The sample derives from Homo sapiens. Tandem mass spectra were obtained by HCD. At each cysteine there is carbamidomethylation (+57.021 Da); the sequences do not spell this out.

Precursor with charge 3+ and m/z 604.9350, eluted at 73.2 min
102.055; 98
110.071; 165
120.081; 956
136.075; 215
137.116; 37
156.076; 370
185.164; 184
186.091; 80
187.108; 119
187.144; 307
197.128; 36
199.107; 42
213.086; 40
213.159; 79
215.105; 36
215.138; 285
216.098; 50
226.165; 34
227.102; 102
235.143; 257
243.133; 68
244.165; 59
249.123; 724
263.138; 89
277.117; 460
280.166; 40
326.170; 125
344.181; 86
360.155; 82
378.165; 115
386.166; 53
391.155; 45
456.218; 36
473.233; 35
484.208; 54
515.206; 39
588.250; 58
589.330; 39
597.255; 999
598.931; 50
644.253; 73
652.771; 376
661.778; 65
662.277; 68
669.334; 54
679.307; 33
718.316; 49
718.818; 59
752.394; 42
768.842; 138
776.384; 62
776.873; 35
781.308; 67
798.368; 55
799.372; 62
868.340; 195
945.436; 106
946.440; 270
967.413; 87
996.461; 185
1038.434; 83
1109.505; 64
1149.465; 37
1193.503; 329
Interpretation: FETLEPEVSHEETEH [99%]
Mods: none
Elemental formula: C78H113N19O31
Precursor error: -1.0 ppm
Matched intensity: 75%
Bond coverage: 11 of 14
Source protein: Aspartyl/asparaginyl beta-hydroxylase (ASPH, Q12797)
Location: 196-210
Species: Homo sapiens
Stretches of unproven order: F1-E2, P6-E7, T13-E14
Ion assignments: {"y1": 156.08, "y3": 386.17, "y4": 515.21, "y5": 644.25, "y6": 781.31, "y6^2": 391.16, "y7": 868.34, "y8": 967.41, "y8^2": 484.21, "y10": 1193.50, "y10^2": 597.26, "y11^2": 661.78, "y12^2": 718.32, "y13^2": 768.84, "b2": 277.12, "b3": 378.17, "y10-18^2": 588.25, "y11-18^2": 652.77, "b3-18": 360.16, "b4-18": 473.23, "a2": 249.12, "prec-18^3": 598.93, "internal VS": 187.11, "internal TL-28": 187.14, "internal TL-18": 197.13, "internal EP-28": 199.11, "internal TL": 215.14, "internal EP": 227.10, "internal LE": 243.13, "internal PEV": 326.17, "internal ETL": 344.18, "internal PEVSHE": 679.31, "imm. E": 102.06, "imm. H": 110.07, "imm. F": 120.08, "y11^2 isotope": 662.28, "y12^2 isotope": 718.82}